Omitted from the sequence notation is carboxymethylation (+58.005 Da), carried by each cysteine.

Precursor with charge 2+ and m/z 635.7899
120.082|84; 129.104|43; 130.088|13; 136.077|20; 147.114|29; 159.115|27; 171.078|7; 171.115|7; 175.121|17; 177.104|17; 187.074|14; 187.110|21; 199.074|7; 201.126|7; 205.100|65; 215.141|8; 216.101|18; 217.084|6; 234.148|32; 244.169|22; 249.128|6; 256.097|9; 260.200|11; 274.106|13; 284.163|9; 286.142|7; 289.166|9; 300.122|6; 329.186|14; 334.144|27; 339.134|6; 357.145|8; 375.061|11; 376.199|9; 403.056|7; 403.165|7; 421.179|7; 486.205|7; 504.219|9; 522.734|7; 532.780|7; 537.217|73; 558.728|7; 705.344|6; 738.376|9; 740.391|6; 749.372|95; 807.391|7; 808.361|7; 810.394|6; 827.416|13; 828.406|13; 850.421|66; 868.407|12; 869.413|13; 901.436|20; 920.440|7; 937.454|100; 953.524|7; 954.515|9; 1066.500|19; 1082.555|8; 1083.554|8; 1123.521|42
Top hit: FGESTIVCNSR (confidence 99%)
Modifications: only the fixed ones | Molecular formula: C52H83N15O20S | Backbone bonds with an ion: 8 of 10 | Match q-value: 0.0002 | Order taken from the database: I6-V7, N9-S10
Explained peaks:
175.12  y1
376.20  y3
537.22  y4
749.37  y6
850.42  y7
937.45  y8
1066.50  y9
1123.52  y10
205.10  b2
334.14  b3
421.18  b4
403.17  b4-H2O
504.22  b5-H2O
177.10  a2
187.07  int. GE
199.07  int. ES-H2O
215.14  int. TI
217.08  int. ES
256.10  int. GES-H2O
274.11  int. GES
120.08  immonium F

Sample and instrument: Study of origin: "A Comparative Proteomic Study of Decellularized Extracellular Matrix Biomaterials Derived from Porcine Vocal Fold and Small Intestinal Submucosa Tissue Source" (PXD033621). Material from Sus scrofa was analysed. Recorded for this sample: material: small intestinal submucosa; treatment: decellularized (commercial). The peptides result from digestion with trypsin. Recorded on Orbitrap Fusion.